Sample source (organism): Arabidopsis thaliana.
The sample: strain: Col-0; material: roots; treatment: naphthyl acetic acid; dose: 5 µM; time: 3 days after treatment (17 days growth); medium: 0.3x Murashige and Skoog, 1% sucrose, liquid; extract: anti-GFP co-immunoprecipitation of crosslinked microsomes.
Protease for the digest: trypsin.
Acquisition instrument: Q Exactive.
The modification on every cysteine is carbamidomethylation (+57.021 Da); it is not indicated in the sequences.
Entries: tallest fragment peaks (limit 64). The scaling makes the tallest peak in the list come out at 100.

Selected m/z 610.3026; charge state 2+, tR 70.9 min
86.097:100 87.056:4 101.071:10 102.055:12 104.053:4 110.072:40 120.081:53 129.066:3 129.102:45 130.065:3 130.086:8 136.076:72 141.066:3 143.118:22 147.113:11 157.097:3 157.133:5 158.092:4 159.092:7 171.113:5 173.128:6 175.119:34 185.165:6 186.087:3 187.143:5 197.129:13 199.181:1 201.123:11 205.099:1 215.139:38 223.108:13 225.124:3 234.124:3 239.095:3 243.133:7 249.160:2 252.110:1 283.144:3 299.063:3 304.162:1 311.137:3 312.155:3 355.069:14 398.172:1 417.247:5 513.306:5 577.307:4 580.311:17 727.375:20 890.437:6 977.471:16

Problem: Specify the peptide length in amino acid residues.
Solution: Its length is 9 residues.

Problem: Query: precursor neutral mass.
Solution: That works out to 1218.591 Da: (m/z − 1.00728) × 2.

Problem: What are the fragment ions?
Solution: 86.10 (immonium L/I); 136.08 (immonium Y); 120.08 (immonium F); 215.14 (a2); 175.12 (y1); 727.38 (y5); 580.31 (y4); 977.47 (y7); 102.06 (a1); 201.12 (internal LS); 243.13 (b2); 890.44 (y6); 173.13 (internal LS-CO); 417.25 (y3); 158.09 (y1-NH3); 283.14 (internal YF-CO); 312.16 (b3-H2O); 311.14 (internal YF); 225.12 (b2-H2O); 304.16 (y2); 398.17 (internal SYF)

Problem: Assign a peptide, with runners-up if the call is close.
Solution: {"ELSYFYLER": "99%"}

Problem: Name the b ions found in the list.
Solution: b2.

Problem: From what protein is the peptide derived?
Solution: Pleckstrin homology (PH) domain-containing protein (DL4605C, F4JNE2), residues 3460 to 3468; number of other genes with the same peptide: 5.